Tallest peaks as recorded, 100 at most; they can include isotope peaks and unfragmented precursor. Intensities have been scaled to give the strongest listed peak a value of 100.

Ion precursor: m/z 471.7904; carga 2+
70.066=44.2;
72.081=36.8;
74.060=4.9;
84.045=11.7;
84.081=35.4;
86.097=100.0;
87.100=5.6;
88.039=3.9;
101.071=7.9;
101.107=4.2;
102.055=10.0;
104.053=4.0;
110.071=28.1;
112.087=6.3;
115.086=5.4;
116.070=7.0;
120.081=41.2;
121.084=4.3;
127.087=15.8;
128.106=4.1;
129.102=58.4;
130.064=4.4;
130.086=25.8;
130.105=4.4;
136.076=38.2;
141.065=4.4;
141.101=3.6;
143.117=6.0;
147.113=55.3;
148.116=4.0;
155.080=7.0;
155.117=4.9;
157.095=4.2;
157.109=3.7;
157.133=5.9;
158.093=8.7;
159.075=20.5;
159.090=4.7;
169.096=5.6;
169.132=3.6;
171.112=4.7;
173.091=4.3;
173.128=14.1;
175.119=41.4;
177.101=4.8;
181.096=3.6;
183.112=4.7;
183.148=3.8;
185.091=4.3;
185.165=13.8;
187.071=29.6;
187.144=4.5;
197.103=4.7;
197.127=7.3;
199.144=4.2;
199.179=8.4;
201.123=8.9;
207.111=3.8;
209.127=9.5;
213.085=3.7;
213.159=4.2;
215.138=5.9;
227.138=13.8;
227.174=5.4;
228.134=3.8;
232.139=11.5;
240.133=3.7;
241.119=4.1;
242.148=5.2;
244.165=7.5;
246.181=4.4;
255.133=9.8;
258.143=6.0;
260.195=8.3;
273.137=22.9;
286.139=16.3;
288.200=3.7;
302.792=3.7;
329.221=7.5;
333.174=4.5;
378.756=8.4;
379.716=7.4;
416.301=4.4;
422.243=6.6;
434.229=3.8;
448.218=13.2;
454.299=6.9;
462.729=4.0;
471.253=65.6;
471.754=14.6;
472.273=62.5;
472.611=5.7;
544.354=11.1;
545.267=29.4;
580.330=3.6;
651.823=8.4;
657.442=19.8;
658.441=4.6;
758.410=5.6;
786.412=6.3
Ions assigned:
- y1 +K, 147.113
- y3 +LR, 416.301
- y4 +Q, 544.354
- y5 +L, 657.442
- y5^2, 329.221
- y6^2 +V, 378.756
- b2 +DA, 187.071
- b3 +V, 286.139
- y1-H2O, 129.102
- y1-NH3, 130.086
- a1, 88.039
- a2, 159.075
- a3, 258.143
- VLQL internal, 454.299
- imm. V, 72.081
- imm. Q-NH3, 84.045
- imm. K-NH3, 84.081
- imm. L/I, 86.097
- imm. Q, 101.071
- imm. K, 101.107
- imm. R-NH3, 112.087
- imm. L/I iso1, 87.100
- y1-H2O iso1, 130.105
- y1 iso1, 148.116
- y5 iso1, 658.441
First choice: DAVLQLRK
Probability correct: 95%
Error: +0.5 ppm | Bond coverage: 5 of 7 | From protein: Mitochondrial nicotinamide adenine dinucleotide transporter SLC25A51 (Slc25a51, Q5HZI9) | Organism: Mus musculus | Precursor neutral mass: 941.566 Da

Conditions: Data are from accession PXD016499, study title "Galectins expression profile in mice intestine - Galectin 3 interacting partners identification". This sample is of Mus musculus origin. Sample details: strain: C57BL/6; material: jejunum enterocytes. Cleavage enzyme: trypsin. Ion dissociation was performed by HCD.